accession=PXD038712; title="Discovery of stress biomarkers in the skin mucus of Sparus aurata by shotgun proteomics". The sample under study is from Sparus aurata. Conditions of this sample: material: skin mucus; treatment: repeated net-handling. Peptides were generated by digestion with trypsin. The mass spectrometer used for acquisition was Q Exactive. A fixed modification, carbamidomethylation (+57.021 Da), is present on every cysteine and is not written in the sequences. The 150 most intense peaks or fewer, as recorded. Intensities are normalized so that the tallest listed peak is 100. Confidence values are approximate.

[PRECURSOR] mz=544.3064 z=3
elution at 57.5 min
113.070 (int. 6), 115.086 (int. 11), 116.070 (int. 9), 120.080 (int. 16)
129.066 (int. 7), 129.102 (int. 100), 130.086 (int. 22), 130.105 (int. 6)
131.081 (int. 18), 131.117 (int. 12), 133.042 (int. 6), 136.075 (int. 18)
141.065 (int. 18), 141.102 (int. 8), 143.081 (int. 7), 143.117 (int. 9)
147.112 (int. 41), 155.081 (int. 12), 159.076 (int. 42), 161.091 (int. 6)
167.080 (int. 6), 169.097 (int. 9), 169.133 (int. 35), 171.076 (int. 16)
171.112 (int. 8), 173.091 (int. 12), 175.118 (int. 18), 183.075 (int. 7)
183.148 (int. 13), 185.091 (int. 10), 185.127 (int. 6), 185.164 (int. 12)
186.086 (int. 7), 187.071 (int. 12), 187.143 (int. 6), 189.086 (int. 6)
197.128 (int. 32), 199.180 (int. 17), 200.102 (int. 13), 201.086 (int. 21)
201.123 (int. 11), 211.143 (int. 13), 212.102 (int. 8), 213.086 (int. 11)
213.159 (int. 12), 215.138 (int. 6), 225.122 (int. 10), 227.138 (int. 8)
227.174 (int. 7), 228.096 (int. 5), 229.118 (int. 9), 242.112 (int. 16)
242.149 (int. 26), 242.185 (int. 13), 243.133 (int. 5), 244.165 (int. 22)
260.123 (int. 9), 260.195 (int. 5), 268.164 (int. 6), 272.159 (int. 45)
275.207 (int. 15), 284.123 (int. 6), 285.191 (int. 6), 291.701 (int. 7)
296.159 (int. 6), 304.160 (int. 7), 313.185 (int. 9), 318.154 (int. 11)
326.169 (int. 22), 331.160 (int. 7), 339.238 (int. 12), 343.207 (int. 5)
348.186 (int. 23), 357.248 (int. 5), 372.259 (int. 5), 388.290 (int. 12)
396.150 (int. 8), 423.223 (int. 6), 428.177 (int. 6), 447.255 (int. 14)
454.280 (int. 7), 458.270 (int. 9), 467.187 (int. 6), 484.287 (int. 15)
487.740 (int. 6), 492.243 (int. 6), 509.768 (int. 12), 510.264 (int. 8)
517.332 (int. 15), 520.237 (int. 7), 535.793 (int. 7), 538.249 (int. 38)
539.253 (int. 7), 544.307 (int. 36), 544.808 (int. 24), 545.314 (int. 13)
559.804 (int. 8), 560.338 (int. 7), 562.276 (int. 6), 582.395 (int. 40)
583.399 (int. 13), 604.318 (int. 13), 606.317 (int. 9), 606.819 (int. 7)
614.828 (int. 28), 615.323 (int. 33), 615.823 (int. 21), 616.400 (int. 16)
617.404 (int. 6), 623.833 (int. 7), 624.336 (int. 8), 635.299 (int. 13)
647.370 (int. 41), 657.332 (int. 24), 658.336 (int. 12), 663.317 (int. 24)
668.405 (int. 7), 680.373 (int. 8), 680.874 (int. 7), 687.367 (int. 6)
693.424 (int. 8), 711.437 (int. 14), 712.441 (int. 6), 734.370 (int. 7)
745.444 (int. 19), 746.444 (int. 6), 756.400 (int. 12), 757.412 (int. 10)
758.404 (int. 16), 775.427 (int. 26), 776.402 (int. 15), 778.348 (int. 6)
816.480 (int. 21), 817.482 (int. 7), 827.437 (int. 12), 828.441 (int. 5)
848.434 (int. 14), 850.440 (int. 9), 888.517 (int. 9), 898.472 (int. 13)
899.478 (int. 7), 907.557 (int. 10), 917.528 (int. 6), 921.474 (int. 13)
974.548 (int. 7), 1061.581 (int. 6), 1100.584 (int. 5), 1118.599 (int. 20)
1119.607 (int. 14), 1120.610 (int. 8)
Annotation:
mz,ion
147.112,y1 +K
275.207,y2 +K
388.290,y3 +L
517.332,y4 +E
616.400,y5 +V
745.444,y6 +E
816.480,y7 +A
917.528,y8 +T
974.548,y9 +G
1061.581,y10 +S
1118.599,y11 +G
559.804,y11(2+)
623.833,y12(2+) +Q
680.373,y13(2+) +I
159.076,b2 +TG
272.159,b3 +L
129.102,y1-H2O
130.086,y1-NH3
1100.584,y11-H2O
614.828,y12-H2O(2+)
615.323,y12-NH3(2+)
141.065,b2-H2O
131.081,a2
244.165,a3
130.105,y1-H2O M+1
615.823,y12-NH3(2+) M+1
617.404,y5 M+1
624.336,y12(2+) M+1
680.874,y13(2+) M+1
746.444,y6 M+1
817.482,y7 M+1
1119.607,y11 M+1
1120.610,y11 M+2
Proposed peptides:
- TGLIQGSGTAEVELKK (99%)
Formula: C70H123N19O25; Precursor error: +2.2 ppm; Matched intensity: 31%; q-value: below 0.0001; Residues whose order the peaks leave open: T1-G2
Likely also present: GAALITAVGCR/2 at m/z 544.80, with b2 129.066, y1 175.118, b3 200.102, b4 313.185, y5 562.276, y6 663.317, y7 776.402